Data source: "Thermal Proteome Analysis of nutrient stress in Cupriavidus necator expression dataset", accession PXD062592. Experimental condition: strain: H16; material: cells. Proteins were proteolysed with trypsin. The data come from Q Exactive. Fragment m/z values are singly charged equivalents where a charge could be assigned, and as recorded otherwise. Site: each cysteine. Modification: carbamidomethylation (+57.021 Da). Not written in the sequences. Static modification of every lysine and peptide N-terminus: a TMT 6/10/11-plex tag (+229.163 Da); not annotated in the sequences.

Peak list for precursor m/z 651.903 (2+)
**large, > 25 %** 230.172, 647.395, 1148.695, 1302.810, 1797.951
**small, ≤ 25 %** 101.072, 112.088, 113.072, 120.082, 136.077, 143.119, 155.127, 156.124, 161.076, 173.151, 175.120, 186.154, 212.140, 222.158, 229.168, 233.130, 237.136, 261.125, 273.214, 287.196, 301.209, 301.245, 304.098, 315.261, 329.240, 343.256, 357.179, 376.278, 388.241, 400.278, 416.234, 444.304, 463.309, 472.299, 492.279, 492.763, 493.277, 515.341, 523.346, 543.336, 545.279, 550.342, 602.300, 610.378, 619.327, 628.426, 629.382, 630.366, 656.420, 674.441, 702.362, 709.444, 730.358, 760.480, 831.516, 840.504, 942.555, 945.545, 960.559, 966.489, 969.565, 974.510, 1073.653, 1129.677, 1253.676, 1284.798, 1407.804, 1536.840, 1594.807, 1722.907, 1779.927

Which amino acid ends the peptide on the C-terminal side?
K, lysine.

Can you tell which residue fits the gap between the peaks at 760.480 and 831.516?
The spacing comes out at 71.036. That corresponds to alanine (A), residue mass 71.037.

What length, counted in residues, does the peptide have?
Number of residues: 8.

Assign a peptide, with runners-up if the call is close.
IEALPSSK 0.99

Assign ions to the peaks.
230.172,intact tag
315.261,a1
343.256,b1
376.278,y1
444.304,a2
463.309,y2
472.299,b2
515.341,a3
543.336,b3
550.342,y3
628.426,a4
629.382,y4-18
630.366,y4-17
647.395,y4
656.420,b4
760.480,y5
831.516,y6
840.504,b6
942.555,y7-18
960.559,y7
1302.810,prec

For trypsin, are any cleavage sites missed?
Missed sites: 0.

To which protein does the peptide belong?
Isocitrate dehydrogenase [NADP] (icd2, Q0JZW1), residues 306 to 313.